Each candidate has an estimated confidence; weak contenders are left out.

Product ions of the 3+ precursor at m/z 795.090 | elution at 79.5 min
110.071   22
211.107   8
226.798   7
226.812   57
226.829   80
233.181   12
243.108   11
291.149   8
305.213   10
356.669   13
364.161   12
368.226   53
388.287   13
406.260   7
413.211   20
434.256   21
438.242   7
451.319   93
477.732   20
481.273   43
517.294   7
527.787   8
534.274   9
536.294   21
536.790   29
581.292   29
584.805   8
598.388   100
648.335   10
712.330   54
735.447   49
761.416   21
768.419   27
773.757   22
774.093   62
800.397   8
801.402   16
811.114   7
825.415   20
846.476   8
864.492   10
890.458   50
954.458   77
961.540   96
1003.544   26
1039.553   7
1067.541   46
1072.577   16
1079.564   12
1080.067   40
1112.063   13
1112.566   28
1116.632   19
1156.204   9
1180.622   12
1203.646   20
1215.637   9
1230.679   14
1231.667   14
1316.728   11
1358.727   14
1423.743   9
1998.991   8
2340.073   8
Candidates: {"(+304.21)-EM(+15.99)MLELINQPEHFK(+304.21)": "98%"}
Modified residues: a TMTpro tag on the N-terminus, oxidation on M2 and a TMTpro tag on K14; Formula: C94[13C]14H173N21[15N]4O30S2; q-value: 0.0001; Measured neutral mass: 2382.248 Da; Order taken from the database: N8-Q9
Identified fragments:
110.071   22 <H immonium>
211.107   8 <?>
226.798   7 <?>
226.812   57 <?>
226.829   80 <?>
233.181   12 <?>
243.108   11 <NQ internal>
291.149   8 <?>
305.213   10 <cleaved tag>
356.669   13 <?>
364.161   12 <PEH internal>
368.226   53 <y3++>
388.287   13 <?>
406.260   7 <a1>
413.211   20 <?>
434.256   21 <b1>
438.242   7 <?>
451.319   93 <y1>
477.732   20 <?>
481.273   43 <y5++>
517.294   7 <b2-CH4SO>
527.787   8 <?>
534.274   9 <?>
536.294   21 <y6-H2O++>
536.790   29 <y6-NH3++>
581.292   29 <b2>
584.805   8 <?>
598.388   100 <y2>
648.335   10 <b3-CH4SO>
712.330   54 <b3>
735.447   49 <y3>
761.416   21 <b4-CH4SO>
768.419   27 <?>
773.757   22 <prec-CH4SO+++>
774.093   62 <?>
800.397   8 <?>
801.402   16 <?>
811.114   7 <?>
825.415   20 <b4>
846.476   8 <y4-H2O>
864.492   10 <y4>
890.458   50 <b5-CH4SO>
954.458   77 <b5>
961.540   96 <y5>
1003.544   26 <b6-CH4SO>
1039.553   7 <a6>
1067.541   46 <b6>
1072.577   16 <y6-NH3>
1079.564   12 <?>
1080.067   40 <?>
1112.063   13 <?>
1112.566   28 <?>
1116.632   19 <b7-CH4SO>
1156.204   9 <?>
1180.622   12 <b7>
1203.646   20 <y7>
1215.637   9 <?>
1230.679   14 <?>
1231.667   14 <?>
1316.728   11 <y8>
1358.727   14 <b9-CH4SO>
1423.743   9 <?>
1998.991   8 <?>
2340.073   8 <?>

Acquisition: Protease: trypsin. Recorded on Orbitrap Fusion Lumos.